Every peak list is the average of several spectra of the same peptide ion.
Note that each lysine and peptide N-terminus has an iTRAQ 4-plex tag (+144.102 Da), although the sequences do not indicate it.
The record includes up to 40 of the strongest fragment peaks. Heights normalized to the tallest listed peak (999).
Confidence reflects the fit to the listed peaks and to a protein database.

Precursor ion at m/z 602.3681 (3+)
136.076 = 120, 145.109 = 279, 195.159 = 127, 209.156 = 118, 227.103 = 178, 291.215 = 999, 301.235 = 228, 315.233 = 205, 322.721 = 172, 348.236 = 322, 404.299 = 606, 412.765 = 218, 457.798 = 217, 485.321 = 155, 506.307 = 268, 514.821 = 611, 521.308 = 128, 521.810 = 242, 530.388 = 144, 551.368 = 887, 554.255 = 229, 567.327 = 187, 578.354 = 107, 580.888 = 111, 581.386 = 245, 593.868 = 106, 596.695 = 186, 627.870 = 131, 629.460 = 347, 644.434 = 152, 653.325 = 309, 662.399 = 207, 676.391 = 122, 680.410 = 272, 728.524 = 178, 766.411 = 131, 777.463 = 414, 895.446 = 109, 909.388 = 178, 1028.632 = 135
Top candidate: KLVVGENPEFIK
Assignment confidence: near certain
Calculated mass: 1804.0824 Da
Intensity explained: 63%
Matched peaks:
291.215	y1
404.299	y2
551.368	y3
680.410	y4
777.463	y5
209.156	b1²⁺
530.388	b2
629.460	b3
315.233	b3²⁺
728.524	b4
457.798	b6²⁺
1028.632	b7
514.821	b7²⁺
627.870	b9²⁺
662.399	y4-H2O
506.307	b7-NH3²⁺
596.695	p-NH3³⁺
227.103	internal PE
145.109	whole tag

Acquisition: The sample comes from Plasmodium falciparum. Ion dissociation was performed by HCD.